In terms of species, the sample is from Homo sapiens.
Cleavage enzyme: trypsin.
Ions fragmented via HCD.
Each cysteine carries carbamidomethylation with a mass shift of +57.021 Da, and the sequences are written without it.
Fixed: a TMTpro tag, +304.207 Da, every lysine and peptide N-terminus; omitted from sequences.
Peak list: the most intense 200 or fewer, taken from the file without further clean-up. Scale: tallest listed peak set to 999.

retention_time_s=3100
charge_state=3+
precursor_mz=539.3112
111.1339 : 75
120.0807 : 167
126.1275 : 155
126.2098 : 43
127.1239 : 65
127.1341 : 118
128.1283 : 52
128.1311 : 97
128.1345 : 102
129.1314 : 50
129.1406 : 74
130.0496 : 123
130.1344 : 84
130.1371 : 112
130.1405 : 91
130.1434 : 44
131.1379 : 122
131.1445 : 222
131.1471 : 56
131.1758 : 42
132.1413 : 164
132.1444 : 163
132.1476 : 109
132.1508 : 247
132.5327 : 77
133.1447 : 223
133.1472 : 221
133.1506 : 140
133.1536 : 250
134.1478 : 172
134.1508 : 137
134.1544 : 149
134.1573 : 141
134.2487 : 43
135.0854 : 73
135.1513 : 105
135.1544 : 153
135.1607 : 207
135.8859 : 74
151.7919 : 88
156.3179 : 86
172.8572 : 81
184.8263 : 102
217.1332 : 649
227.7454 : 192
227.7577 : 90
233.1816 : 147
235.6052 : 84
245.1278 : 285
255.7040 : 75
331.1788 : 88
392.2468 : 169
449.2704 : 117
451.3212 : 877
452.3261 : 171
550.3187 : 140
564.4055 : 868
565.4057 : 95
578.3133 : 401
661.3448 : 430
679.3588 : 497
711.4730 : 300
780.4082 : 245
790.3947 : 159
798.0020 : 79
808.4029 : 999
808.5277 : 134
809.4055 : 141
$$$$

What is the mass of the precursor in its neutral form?
Evaluating 3 × (m/z − 1.00728) gives 1614.912 Da.

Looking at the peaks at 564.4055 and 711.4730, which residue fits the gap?
The gap equals 147.0675 and corresponds to phenylalanine (F), which has a residue mass of 147.0684.

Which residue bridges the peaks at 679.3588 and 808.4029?
The interval measures 129.0441 and matches glutamate (E), residue mass 129.0426.

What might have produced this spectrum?
SGETEPFLK
Confidence: firm, 99%

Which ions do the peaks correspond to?
F immonium 120.0807; reporter 126.1275; reporter 127.1239; reporter 127.1341; reporter 128.1283; reporter 128.1311; reporter 128.1345; reporter 129.1314; reporter 129.1406; reporter 130.1344; reporter 130.1371; reporter 130.1405; reporter 130.1434; reporter 131.1379; reporter 131.1445; reporter 131.1471; reporter 132.1413; reporter 132.1444; reporter 132.1476; reporter 132.1508; reporter 133.1447; reporter 133.1472; reporter 133.1506; reporter 133.1536; reporter 134.1478; reporter 134.1508; reporter 134.1544; reporter 134.1573; reporter 135.1513; reporter 135.1544; reporter 135.1607; int PF-28 217.1332; int PF 245.1278; b1 392.2468; b2 449.2704; y1 451.3212; y1 M+1 452.3261; a3 550.3187; y2 564.4055; y2 M+1 565.4057; b3 578.3133; b4-18 661.3448; b4 679.3588; y3 711.4730; a5 780.4082; b5-18 790.3947; b5 808.4029; y4 808.5277; b5 M+1 809.4055

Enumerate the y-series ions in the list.
y1, y2, y3 and y4.

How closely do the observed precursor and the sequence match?
The error is +0.2 ppm, given a calculated m/z of 539.3111.